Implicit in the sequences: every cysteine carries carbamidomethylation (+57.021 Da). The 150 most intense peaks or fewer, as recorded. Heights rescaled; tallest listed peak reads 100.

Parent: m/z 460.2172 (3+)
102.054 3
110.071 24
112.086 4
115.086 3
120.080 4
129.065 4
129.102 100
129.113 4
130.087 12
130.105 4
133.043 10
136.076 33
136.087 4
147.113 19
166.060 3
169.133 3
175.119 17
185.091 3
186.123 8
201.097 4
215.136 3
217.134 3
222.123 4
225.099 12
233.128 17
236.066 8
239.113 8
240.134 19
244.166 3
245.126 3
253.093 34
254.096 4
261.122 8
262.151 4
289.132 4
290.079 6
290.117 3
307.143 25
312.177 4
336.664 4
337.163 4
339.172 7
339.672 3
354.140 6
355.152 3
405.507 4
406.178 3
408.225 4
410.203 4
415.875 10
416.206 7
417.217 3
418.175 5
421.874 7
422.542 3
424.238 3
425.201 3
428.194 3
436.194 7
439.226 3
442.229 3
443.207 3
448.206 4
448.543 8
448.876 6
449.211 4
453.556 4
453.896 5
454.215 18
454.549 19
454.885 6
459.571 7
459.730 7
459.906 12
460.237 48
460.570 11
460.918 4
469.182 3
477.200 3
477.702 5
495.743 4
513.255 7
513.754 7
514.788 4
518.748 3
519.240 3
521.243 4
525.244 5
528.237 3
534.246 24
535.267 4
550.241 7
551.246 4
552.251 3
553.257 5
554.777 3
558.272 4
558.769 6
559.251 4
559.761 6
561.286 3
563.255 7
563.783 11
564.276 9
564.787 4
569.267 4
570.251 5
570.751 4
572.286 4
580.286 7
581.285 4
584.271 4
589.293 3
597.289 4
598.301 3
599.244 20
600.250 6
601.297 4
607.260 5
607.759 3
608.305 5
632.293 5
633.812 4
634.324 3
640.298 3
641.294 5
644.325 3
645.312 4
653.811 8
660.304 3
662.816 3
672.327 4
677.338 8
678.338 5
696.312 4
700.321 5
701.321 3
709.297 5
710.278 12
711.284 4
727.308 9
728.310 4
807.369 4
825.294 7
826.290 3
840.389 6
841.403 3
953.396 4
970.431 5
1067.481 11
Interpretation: DHTGKIQYECK
Probability correct: 0.99
Modifications: only the fixed ones
Formula: C58H91N17O20S
Calculated mass: 1377.6347 Da
Matched intensity: 42%
Order taken from the database: G4-K5, Y8-E9
Peak identities:
129.102,y1-H2O
253.093,b2
136.076,Y immonium
307.143,y2
110.071,H immonium
599.244,y4
147.113,y1
454.549,precursor-NH3 3+
454.215,precursor-H2O 3+
130.087,y1-NH3
225.099,a2
710.278,y5-NH3
563.783,y9 2+
133.043,C(cam) immonium
727.308,y5
513.754,y8 2+ isotope
513.255,y8 2+
421.874,y10 3+
454.885,precursor-NH3 3+ isotope
600.250,y4 isotope
840.389,y6
354.140,b3
418.175,y3-H2O
709.297,y5-H2O
728.310,y5 isotope
130.105,y1-H2O isotope
711.284,y5-NH3 isotope
289.132,y2-H2O
521.243,b5-H2O
254.096,b2 isotope
290.117,y2-NH3
355.152,y5-H2O 2+
102.054,E immonium
528.237,b9-NH3 2+
634.324,b6-H2O
554.777,y9-H2O 2+

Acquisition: The sample: run type: standard. Which fragmentation method? HCD. The sample consists of synthetic peptides.